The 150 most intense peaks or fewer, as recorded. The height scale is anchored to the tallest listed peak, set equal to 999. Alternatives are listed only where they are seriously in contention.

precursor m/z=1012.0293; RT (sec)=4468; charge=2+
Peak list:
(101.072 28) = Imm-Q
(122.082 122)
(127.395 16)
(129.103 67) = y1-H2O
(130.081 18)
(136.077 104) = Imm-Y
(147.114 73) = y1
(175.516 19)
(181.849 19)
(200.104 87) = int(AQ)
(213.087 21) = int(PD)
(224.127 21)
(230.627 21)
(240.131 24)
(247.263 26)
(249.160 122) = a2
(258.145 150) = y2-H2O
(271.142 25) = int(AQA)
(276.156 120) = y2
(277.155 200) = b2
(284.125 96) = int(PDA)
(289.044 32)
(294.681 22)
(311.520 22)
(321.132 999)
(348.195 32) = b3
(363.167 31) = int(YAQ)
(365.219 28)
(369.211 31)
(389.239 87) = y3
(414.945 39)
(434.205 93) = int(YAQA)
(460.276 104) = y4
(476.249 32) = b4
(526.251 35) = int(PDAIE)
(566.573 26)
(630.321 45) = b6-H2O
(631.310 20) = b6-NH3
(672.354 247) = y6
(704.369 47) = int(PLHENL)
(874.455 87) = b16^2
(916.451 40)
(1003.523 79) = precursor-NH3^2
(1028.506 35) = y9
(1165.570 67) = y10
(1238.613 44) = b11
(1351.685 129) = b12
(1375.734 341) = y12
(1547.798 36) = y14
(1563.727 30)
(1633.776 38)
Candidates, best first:
- IYAQATPLHENLPDAIEK (firm, 99%)
Mods: none; Calculated monoisotopic mass: 2022.0422 Da; Precursor mass error: +0.9 ppm; Backbone bonds with an ion: 12 of 17; Neutral mass: 2022.044 Da

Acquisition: The sample comes from Paramecium tetraurelia. Anti-FLAG M2 agarose immunoprecipitation from whole-cell lysates, glycine or 3xFLAG peptide elution; TCEP reduction, MMTS blocking, trypsin digestion; nanoACQUITY RP-18 nano-LC, 160 min ACN gradient, Q Exactive data-dependent MS/MS. Recorded for this sample: material: whole-cell extract; time: beginning of sexual cycle (meiosis); medium: WGP medium, then starved; extract: anti-FLAG immunoprecipitate. The digestion used trypsin. The instrument used was Q Exactive.